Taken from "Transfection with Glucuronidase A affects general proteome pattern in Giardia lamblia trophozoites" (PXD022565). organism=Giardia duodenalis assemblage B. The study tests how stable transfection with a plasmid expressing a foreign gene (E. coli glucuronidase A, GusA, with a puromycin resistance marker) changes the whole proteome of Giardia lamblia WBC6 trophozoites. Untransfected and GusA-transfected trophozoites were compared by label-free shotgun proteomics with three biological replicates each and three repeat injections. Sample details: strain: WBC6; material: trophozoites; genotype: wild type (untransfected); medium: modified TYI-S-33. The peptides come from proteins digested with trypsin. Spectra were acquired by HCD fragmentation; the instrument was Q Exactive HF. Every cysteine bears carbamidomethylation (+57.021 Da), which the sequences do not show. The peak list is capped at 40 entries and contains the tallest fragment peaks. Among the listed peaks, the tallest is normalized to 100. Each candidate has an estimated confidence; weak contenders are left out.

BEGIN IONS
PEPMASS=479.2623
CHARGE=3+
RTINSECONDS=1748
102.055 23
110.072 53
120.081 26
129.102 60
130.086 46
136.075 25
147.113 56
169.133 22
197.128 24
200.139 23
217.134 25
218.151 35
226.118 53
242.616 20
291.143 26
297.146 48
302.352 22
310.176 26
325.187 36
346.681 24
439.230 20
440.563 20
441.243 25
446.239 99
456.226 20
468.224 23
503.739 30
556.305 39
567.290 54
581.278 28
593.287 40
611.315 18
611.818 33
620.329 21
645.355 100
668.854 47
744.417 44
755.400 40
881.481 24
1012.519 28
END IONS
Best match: VPQVMHVGEGALAK [high, 99%]
Modified residues: none
Mass error: -0.2 ppm
Bonds covered: 9 of 13
Neutral mass: 1434.765 Da
Matched peaks: 147.113 (y1); 218.151 (y2); 645.355 (y7); 744.417 (y8); 881.481 (y9); 441.243 (y9++); 1012.519 (y10); 556.305 (y11++); 620.329 (y12++); 668.854 (y13++); 446.239 (y13+++); 197.128 (b2); 325.187 (b3); 346.681 (b6++); 129.102 (y1-H2O); 130.086 (y1-NH3); 200.139 (y2-H2O); 611.315 (y12-H2O++); 611.818 (y12-NH3++); 169.133 (a2); 226.118 (int. PQ); 456.226 (int. PQVM); 593.287 (int. PQVMH); 102.055 (immonium E); 110.072 (immonium H)